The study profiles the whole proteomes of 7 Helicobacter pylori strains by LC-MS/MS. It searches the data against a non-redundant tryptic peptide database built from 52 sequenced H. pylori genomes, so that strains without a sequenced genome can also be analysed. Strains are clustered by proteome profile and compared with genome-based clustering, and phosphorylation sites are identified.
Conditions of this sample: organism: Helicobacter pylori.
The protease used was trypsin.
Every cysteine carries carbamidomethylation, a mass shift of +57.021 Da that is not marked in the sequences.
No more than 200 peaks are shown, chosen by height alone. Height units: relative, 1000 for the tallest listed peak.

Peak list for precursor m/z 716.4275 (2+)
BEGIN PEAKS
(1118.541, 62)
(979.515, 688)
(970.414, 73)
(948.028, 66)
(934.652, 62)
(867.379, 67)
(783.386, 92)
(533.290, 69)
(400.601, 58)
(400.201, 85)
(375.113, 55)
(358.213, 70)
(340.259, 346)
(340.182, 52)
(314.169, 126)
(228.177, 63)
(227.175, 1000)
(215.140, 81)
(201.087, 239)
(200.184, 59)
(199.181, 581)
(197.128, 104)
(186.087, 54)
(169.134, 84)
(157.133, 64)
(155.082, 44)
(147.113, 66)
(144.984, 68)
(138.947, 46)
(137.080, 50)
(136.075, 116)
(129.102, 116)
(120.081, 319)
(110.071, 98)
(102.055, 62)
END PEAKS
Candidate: LIILPVYSASEVK
Confidence: 0.99
Could also be: none
Formula: C68H114N14O19
Calculated monoisotopic mass: 1430.8385 Da
Intensity explained: 65%
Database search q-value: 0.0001
Source protein: UDP-N-acetylmuramate--L-alanine ligase (murC, O25340)
Residues: 377-389
Taxon: Helicobacter pylori
Neutral mass: 1430.840 Da
Labelled peaks:
- 147.11: y(1)
- 533.29: y(5)
- 783.39: y(7)
- 979.52: y(9)
- 227.18: b(2)
- 340.26: b(3)
- 129.10: y(1)-H2O
- 199.18: a(2)
- 169.13: int. PV-CO
- 197.13: int. PV
- 102.06: immonium E
- 136.08: immonium Y
- 200.18: a(2) isotope
- 228.18: b(2) isotope